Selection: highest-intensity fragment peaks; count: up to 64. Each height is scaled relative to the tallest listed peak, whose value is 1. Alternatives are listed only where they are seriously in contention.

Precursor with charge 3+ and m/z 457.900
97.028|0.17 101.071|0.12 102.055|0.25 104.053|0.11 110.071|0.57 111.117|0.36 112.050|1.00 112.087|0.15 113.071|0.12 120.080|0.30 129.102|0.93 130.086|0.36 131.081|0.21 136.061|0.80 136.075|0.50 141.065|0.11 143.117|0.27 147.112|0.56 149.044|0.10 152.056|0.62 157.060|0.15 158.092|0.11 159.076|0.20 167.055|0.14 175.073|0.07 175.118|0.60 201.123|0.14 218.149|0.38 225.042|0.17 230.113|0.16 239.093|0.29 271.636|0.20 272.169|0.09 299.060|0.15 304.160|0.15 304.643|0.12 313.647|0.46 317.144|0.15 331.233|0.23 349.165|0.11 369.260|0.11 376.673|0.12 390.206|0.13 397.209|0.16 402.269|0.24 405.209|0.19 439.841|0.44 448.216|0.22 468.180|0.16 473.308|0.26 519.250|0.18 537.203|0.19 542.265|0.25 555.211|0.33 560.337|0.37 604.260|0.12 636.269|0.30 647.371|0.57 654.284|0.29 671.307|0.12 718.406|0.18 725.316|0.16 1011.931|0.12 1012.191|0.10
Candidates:
#1 SDGHASVASSAALAK, 99%
Modifications: none
Formula: C56H94N18O22
Intensity explained: 39%
Bonds covered: 10 of 14
Source protein: Metal-dependent hydrolase (CCNA_00695, A0A0H3C7L1)
Order not shown by the fragments: S1-A5
Peaks accounted for: imm(H) (110.071), y1-H2O (129.102), y1-NH3 (130.086), y1 (147.112), a2 (175.073), y2-NH3 (201.123), y2 (218.149), internal SAA (230.113), internal ASSA (317.144), y3 (331.233), y4 (402.269), b5 (468.180), y5 (473.308), b6-H2O (537.203), b6 (555.211), y6 (560.337), b7-H2O (636.269), y7 (647.371), b7 (654.284), y8 (718.406), b8 (725.316)

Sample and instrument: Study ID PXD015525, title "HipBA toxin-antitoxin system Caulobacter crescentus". Species: Caulobacter vibrioides NA1000. The sample: strain: NA1000; material: cells; genotype: wild type; time: exponential phase; medium: PYE; extract: SCX fraction, IMAC phosphopeptide enrichment. Digestion: trypsin. Spectra were acquired by HCD fragmentation; the instrument was Q Exactive.